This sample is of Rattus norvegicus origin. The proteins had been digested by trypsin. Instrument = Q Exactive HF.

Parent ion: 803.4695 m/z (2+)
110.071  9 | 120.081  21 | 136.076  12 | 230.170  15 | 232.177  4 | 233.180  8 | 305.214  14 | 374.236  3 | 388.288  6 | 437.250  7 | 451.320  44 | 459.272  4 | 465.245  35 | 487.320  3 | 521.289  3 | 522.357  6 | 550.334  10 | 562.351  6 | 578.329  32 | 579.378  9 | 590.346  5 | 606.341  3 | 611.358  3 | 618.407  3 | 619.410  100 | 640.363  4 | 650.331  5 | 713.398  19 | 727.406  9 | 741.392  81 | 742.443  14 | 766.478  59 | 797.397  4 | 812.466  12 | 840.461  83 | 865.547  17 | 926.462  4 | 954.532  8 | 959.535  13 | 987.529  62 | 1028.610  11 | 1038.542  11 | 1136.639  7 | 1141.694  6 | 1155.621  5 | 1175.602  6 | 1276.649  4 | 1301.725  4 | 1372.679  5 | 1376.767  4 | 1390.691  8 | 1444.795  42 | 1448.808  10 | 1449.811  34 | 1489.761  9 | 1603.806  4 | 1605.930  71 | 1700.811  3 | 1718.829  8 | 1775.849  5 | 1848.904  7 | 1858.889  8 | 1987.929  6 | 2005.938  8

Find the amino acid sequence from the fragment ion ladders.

The precursor has m/z 803.4695 and charge 2+, which gives a neutral mass of 1604.924 Da.

Beginning at water plus a proton (19.018), read the y ions from the C-terminus:
y1 451.320: +432.302 = K(+304.21)
y2 522.357: +71.037 = A
y3 619.410: +97.053 = P
y4 766.478: +147.068 = F
y5 865.547: +99.069 = V
y6 1028.610: +163.063 = Y
y7 1141.694: +113.084 = L/I
From the final y ion to the full peptide (MH+): 464.24 = C(+57.02) with the terminal +304.21

b series, reading in from the N-terminus, initial value a proton (1.007):
b1 465.245: +464.238 = C(+57.02) with the terminal +304.21
b2 578.329: +113.084 = L/I
b3 741.392: +163.063 = Y
b4 840.461: +99.069 = V
b5 987.529: +147.068 = F
b7 1155.621: +168.092 = a gap, perhaps A + P
From: last b ion; to: whole peptide (MH+ - H2O); difference: 432.30 = K(+304.21)

The matching peptide is [TMTpro]-C[Carbamidomethyl]LYVFPAK[TMTpro]; 1604.925 Da is its calculated mass. The steps do not tell L from I, so the letters chosen there are not shown by the ladders.

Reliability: firm, 99%
Assigned peaks: 120.081 -> imm F, 136.076 -> imm Y, 305.214 -> whole tag, 437.250 -> a1, 451.320 -> y1, 465.245 -> b1, 522.357 -> y2, 550.334 -> a2, 578.329 -> b2, 619.410 -> y3, 713.398 -> a3, 741.392 -> b3, 766.478 -> y4, 812.466 -> a4, 840.461 -> b4, 865.547 -> y5, 959.535 -> a5, 987.529 -> b5, 1028.610 -> y6, 1141.694 -> y7, 1155.621 -> b7, 1605.930 -> p